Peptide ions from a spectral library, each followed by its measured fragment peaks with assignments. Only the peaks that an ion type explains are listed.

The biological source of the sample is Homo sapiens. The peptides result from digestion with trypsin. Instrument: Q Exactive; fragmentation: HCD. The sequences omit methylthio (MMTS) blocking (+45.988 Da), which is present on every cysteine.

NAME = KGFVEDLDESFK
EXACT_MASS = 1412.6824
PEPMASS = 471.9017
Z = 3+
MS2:
- 676.330(10000) b6
- 625.283(9449) y5
- 120.081(9062) Imm-F
- 102.055(8393) Imm-E
- 147.113(7337) y1
- 129.103(6745) y1-H2O
- 432.261(6012) b4
- 510.256(4616) y4
- 381.213(3765) y3
- 130.086(3249) y1-NH3
- 294.182(2669) y2
- 561.302(1870) b5
- 492.248(1862) y4-H2O
- 738.369(1858) y6
- 853.393(1532) y7
- 658.319(1436) b6-H2O
END
Estimated probability: 99%

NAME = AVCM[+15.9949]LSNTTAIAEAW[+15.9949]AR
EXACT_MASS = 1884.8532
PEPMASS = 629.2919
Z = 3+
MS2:
- 430.220(10000) y3-H2O
- 719.348(7422) y6
- 648.311(3975) y5
- 143.118(3210) a2
- 832.432(3000) y7
- 903.467(2578) y8
- 519.274(2410) y4
- 175.119(2140) y1
- 171.113(2062) b2
- 201.087(1477) int(AE)
- 185.129(1166) int(AI)
- 1036.422(1158) b10-H2O
- 157.133(1114) int(AI-CO)
- 448.231(1002) y3
- 1054.441(938) b10
- 173.093(876) int(TA)
- 501.257(865) y4-H2O
- 297.040(801) int(CM[+15.9949])
- 580.229(773) b5
- 965.382(653) b9-H2O
- 701.338(610) y6-H2O
- 882.351(542) b8
- 864.337(518) b8-H2O
- 246.155(471) y2
- 467.144(465) b4
- 201.123(457) int(LS)
- 320.110(435) b3
- 1004.519(429) y9
- 272.124(410) int(AEA)
- 552.236(401) a5
- 667.255(371) b6
END
Estimated probability: 90%

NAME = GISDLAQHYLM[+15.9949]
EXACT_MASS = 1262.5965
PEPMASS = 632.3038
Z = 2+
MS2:
- 143.118(10000) a2
- 171.113(4631) b2
- 166.053(4407) y1
- 136.076(4087) Imm-Y
- 101.072(2280) Imm-Q
- 778.356(2155) y6
- 110.072(1844) Imm-H
- 1093.497(1772) y9
- 579.261(1760) y4
- 102.055(1190) y1-CH4SO
- 215.139(859) y2-CH4SO
- 258.145(834) b3
- 1006.467(804) y8
- 279.138(803) y2
- 373.174(793) b4
- 450.245(792) int(LAQH)
END
Estimated probability: 99%